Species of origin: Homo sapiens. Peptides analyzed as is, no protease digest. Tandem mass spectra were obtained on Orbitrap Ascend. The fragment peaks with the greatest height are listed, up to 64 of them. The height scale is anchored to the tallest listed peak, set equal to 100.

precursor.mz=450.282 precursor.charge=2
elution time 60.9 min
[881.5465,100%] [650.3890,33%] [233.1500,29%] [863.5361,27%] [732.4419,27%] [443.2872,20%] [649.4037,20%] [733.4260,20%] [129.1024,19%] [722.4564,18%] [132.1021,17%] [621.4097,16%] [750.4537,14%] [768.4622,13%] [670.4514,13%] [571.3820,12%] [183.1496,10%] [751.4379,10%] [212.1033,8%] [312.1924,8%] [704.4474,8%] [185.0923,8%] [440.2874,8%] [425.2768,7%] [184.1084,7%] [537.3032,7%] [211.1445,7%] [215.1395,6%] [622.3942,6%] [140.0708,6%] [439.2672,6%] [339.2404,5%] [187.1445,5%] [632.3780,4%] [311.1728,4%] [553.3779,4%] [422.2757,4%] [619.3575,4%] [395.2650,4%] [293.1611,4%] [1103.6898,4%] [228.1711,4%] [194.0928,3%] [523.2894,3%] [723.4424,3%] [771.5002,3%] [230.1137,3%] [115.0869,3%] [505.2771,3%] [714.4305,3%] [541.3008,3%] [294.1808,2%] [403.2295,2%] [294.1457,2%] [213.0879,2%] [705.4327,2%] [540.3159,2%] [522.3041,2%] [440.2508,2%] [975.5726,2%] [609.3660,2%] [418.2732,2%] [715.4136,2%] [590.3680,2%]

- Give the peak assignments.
  132.1021 (y1); 233.1500 (y2); 443.2872 (y4); 571.3820 (y5); 670.4514 (y6); 771.5002 (y7); 230.1137 (b2); 768.4622 (b7); 215.1395 (y2-H2O); 425.2768 (y4-H2O); 212.1033 (b2-H2O); 213.0879 (b2-NH3); 311.1728 (b3-H2O); 439.2672 (b4-H2O); 440.2508 (b4-NH3); 537.3032 (b5-NH3); 649.4037 (b6-H2O); 650.3890 (b6-NH3); 750.4537 (b7-H2O); 751.4379 (b7-NH3); 294.1808 (internal-PLT-H2O); 312.1924 (internal-PLT); 339.2404 (internal-KPL); 440.2874 (internal-KPLT)

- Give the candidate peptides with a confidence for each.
  QTVKPLTL
Match confidence: 99%

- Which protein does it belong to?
  Proteasome subunit beta type-10 (PSMB10, P40306), residues 253 to 260.

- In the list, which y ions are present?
  y1, y2, y4, y5, y6 and y7.

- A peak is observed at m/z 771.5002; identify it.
  m/z 771.5002 is labelled y7, which refers to the last 7 residues (TVKPLTL), charge 1+.